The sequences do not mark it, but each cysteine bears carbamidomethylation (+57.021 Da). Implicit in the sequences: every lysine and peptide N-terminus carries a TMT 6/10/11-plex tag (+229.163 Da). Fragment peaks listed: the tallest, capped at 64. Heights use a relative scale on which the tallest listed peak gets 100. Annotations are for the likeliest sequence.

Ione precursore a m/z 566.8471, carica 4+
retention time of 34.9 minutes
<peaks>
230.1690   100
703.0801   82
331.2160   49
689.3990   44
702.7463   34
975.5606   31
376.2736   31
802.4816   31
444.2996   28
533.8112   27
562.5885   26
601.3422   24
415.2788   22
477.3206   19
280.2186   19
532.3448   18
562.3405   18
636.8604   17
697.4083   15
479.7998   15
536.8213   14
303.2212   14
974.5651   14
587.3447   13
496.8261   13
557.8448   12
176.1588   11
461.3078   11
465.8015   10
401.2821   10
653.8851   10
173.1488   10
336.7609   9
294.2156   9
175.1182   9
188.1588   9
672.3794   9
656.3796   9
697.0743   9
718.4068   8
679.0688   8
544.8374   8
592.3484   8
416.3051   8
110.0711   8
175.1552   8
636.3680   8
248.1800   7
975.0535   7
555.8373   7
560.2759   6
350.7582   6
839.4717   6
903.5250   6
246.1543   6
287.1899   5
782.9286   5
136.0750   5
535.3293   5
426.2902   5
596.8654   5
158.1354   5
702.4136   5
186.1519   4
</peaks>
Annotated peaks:
376.2736: y1 +K
461.3078: y4 2+ +STK
496.8261: y5 2+ +A
532.3448: y6 2+ +A
596.8654: y7 2+ +E
653.8851: y8 2+ +N
718.4068: y9 2+ +E
782.9286: y10 2+ +E
839.4717: y11 2+ +L
294.2156: b1 2+ +K
350.7582: b2 2+ +L
415.2788: b3 2+ +E
479.7998: b4 2+ +E
536.8213: b5 2+ +N
601.3422: b6 2+ +E
636.8604: b7 2+ +A
672.3794: b8 2+ +A
562.3405: precursor-H2O 4+
562.5885: precursor-NH3 4+
230.1690: cleaved tag
Suggested sequence: KLEENEAASTKK - secure, 98%
Mods: only the fixed ones | Elemental formula: C88[13C]16H178N20[15N]4O30 | Precursor error: +1.5 ppm | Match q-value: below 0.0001 | From protein: SUMO-activating enzyme subunit 2 (Uba2, Q9Z1F9) | Location: 611-622 | Taxon: Mus musculus

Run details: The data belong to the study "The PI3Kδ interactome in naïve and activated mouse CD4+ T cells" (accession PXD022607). organism=Mus musculus. Conditions of this sample: material: CD4+ T cell blasts; extract: streptavidin affinity purification; mixed: p110δ-AviTag vs control pull-down, unstimulated vs TCR-stimulated. Digestion: trypsin. MS2 spectra: HCD, acquired on Q Exactive Plus.